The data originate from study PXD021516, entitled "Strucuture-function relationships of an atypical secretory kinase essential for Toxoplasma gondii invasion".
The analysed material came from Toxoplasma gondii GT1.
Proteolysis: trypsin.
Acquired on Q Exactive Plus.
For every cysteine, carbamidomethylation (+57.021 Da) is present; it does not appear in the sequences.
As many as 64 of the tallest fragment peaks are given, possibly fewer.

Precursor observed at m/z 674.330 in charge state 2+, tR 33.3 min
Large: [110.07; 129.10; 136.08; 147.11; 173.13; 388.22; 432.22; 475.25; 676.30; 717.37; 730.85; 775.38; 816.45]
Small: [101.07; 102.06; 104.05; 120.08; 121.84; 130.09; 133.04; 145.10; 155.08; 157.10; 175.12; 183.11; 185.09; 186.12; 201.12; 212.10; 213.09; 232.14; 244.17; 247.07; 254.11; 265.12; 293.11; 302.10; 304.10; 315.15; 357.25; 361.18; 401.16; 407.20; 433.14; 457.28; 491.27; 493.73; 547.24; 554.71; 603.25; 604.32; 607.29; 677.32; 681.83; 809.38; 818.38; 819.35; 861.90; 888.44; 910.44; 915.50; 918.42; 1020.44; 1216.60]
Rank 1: MDGEVVEISPSGK
ID confidence: 99%
Elemental formula: C56H94N14O22S | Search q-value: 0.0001 | Protein match: MORN repeat-containing protein (TGGT1_313290, S7W874) | Organism: Toxoplasma gondii | Observed mass: 1346.645 Da | Order taken from the database: E7-I8, P10-G12
What each peak is:
147.11	y(1)
388.22	y(4)
475.25	y(5)
717.37	y(7)
816.45	y(8)
915.50	y(9)
1216.60	y(12)
247.07	b(2)
304.10	b(3)
433.14	b(4)
129.10	y(1)-18
130.09	y(1)-17
186.12	y(2)-18
401.16	int. DGEV
102.06	immonium E
104.05	immonium M